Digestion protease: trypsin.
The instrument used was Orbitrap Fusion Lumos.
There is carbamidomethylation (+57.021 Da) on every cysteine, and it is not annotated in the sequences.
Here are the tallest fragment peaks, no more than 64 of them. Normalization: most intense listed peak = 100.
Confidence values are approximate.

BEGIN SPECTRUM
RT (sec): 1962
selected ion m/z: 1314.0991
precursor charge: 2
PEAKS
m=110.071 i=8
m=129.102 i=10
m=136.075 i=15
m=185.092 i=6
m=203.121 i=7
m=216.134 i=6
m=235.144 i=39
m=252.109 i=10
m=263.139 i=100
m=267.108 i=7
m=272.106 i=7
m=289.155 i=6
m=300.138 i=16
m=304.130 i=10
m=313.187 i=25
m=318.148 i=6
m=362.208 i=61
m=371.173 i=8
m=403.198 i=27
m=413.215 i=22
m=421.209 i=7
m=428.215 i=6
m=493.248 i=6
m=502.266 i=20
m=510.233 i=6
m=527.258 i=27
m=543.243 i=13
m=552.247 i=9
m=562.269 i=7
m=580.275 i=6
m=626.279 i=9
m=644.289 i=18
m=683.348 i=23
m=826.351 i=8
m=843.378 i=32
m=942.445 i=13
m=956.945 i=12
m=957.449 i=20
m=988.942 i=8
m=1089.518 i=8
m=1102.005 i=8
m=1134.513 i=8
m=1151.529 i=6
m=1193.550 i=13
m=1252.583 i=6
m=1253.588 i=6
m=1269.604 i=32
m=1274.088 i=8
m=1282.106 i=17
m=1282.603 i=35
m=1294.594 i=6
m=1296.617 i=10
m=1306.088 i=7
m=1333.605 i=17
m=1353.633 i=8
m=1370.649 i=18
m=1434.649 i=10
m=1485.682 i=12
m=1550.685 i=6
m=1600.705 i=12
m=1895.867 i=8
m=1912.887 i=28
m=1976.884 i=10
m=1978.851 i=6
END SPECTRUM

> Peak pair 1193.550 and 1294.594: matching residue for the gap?
The match is threonine (T): gap 101.044, residue mass 101.048.

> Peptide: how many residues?
Length: 23 residues.

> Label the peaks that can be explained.
m/z 110.07: immonium H
m/z 129.10: y_1-H2O
m/z 136.08: immonium Y
m/z 185.09: int(PS)
m/z 216.13: int(SK)
m/z 235.14: a_2
m/z 252.11: int(NH)
m/z 263.14: b_2
m/z 267.11: int(HE)
m/z 300.14: int(VMS-H2O)
m/z 313.19: int(PSK)
m/z 318.15: int(VMS)
m/z 362.21: b_3
m/z 413.22: y_3
m/z 428.22: int(PSKD)
m/z 493.25: b_4
m/z 510.23: y_4-NH3
m/z 527.26: y_4
m/z 543.24: int(PSKDD)
m/z 562.27: b_5-H2O
m/z 580.28: b_5
m/z 644.29: int(PSKDDT)
m/z 683.35: y_6
m/z 826.35: y_7-NH3
m/z 843.38: y_7
m/z 942.45: y_8
m/z 956.95: y_17-CH4SO++
m/z 957.45: y_17-CH4SO++ iso1
m/z 988.94: y_17++
m/z 1089.52: y_9
m/z 1193.55: b_11
m/z 1269.60: y_11-CH4SO
m/z 1282.11: p-CH4SO++
m/z 1282.60: p-CH4SO++ iso1
m/z 1294.59: b_12
m/z 1333.61: y_11
m/z 1370.65: y_12-CH4SO
m/z 1434.65: y_12
m/z 1485.68: y_13-CH4SO
m/z 1600.71: y_14-CH4SO
m/z 1912.89: y_17-CH4SO
m/z 1976.88: y_17

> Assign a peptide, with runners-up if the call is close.
#1 YVVMSAPSKDDTPM[+15.9949]FVCGVNHEK [confident, 99%]

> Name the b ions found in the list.
b2, b3, b4, b5, b11 and b12.

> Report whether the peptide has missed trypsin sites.
After K9; 1 in total.